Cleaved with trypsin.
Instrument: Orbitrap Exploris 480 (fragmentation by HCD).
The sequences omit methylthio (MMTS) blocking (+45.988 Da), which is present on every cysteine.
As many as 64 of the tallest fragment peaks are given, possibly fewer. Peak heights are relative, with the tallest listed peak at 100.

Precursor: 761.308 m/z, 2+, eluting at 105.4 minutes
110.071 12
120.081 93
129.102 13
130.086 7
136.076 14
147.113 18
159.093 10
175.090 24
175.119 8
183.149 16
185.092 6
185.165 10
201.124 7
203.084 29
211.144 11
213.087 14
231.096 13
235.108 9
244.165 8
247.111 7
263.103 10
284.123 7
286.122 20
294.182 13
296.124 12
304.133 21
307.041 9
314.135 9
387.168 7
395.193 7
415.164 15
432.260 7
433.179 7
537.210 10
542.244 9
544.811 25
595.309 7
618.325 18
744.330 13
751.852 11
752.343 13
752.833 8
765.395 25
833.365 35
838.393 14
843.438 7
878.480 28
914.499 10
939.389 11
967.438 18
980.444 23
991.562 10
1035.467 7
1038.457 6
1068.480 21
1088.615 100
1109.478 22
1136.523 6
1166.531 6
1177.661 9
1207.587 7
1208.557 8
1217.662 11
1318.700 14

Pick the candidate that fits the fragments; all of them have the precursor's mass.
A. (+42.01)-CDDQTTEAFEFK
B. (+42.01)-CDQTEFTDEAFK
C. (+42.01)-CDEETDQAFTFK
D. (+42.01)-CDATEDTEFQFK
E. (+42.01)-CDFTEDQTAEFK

The answer is E.

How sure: fairly high
Explained peaks: 120.081: immonium F, 129.102: y1-H2O, 130.086: y1-NH3, 147.113: y1, 294.182: y2, 307.041: b2, 595.309: y5, 838.393: y7, 967.438: y8, 1068.480: y9